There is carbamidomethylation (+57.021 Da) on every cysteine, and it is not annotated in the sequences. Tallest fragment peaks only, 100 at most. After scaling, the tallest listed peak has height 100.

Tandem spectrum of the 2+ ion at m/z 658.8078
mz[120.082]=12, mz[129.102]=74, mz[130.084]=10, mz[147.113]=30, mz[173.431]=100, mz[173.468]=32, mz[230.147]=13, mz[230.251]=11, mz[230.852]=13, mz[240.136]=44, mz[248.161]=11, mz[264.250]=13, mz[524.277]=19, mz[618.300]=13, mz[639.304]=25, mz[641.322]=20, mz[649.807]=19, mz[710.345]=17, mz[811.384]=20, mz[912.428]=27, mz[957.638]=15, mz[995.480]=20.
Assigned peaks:
  147.113 y(1) +K
  248.161 y(2) +T
  524.277 y(4) +EF
  639.304 y(5) +N[Deamidated]
  710.345 y(6) +A
  811.384 y(7) +T
  912.428 y(8) +T
  129.102 y(1)-H2O
  130.084 y(1)-NH3
  240.136 b(2)-H2O
  230.147 a(2)
  649.807 p-H2O^2
  120.082 imm F
Sequence: EKM[Oxidation]TTAN[Deamidated]EFTK
Match confidence: 98%
Next best: nothing close
Modifications: oxidation on M3 and deamidation on N7; Chemical formula: C55H89N13O22S; Monoisotopic mass: 1315.5966 Da; Precursor mass error: +3.4 ppm; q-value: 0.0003; Protein: phosphoenolpyruvate--glycerone phosphotransferase (dhaK, D5RCT7); Position in protein: 226-236; Neutral mass: 1315.601 Da; Residues whose order the peaks leave open: E1-M3, E8-F9

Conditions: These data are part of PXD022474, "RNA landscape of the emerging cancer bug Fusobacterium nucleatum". Sample from Fusobacterium nucleatum subsp. nucleatum ATCC 23726. Experimental condition: strain: ATCC 23726. Digestion of the proteins employed trypsin. Recorded with HCD fragmentation (instrument: Orbitrap Fusion).